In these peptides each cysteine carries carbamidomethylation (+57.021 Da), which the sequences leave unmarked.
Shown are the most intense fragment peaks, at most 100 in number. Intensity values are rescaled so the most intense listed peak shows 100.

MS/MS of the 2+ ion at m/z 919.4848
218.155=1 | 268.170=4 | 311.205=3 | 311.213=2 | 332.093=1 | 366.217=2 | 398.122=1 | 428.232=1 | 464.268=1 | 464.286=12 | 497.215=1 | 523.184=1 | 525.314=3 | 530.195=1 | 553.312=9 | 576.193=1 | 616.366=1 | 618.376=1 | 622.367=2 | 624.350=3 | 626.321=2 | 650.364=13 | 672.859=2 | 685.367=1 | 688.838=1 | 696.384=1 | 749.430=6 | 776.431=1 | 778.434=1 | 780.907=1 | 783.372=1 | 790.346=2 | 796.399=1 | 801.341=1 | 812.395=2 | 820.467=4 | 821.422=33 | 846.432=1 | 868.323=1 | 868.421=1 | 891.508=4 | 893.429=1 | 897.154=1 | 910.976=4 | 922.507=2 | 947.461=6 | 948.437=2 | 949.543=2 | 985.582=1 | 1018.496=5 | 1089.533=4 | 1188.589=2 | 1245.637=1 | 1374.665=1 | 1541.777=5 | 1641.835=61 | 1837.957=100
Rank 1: PVPAVWVAAGNCLIGDAK, probability 90%
Modified residues: only the fixed ones | Explained intensity: 81% | Bonds covered: 7 of 17 | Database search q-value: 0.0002 | Residues the ladder does not order: P1-V2, P3-V5, G10-C12, L13-K18
Matched peaks: 464.286 is b5+; 553.312 is int PAVWV; 616.366 is y6+; 622.367 is a6+; 624.350 is int PAVWVA; 650.364 is b6+; 749.430 is b7+; 820.467 is b8+; 821.422 is y16++; 891.508 is b9+; 910.976 is precursor-NH3++; 947.461 is y9+; 1018.496 is y10+; 1089.533 is y11+; 1188.589 is y12+; 1374.665 is y13+; 1641.835 is y16+; 1837.957 is precursor+

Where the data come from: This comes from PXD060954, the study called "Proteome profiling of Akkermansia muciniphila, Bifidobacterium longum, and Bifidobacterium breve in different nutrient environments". Material from Akkermansia muciniphila ATCC BAA-835 was analysed. Sample details: strain: ATCC BAA-835; treatment: monoculture; medium: BHI base medium; material: cell pellet; time: 24 h. Peptides were produced with trypsin as the protease. Run on timsTOF Pro.